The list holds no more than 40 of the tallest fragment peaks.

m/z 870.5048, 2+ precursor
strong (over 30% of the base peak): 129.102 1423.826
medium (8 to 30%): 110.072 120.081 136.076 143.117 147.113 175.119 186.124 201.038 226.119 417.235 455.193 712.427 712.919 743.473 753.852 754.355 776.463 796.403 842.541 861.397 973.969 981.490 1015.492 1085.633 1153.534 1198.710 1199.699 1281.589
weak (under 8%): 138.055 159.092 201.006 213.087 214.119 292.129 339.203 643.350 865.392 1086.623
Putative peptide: STKPQLNEVVIVSAVR 90%
Molecular formula: C76H134N22O24
Precursor mass error: +0.5 ppm
Intensity explained: 26%
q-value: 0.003
Cleavage: one end was not made by the enzyme
Residues the ladder does not order: S1-T2, P4-Q5, N7-E8, V10-V15
What each peak is: 175.119: y1, 339.203: internal PQL, 712.427: y13^2, 743.473: y7, 776.463: y14^2, 842.541: y8, 1085.633: y10, 1198.710: y11, 1423.826: y13

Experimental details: Species sampled: Tenebrio molitor. Experimental condition: material: ovary; time: 1 days post-eclosion. The proteins had been digested by trypsin. Fragmentation by HCD; spectra measured on Q Exactive HF.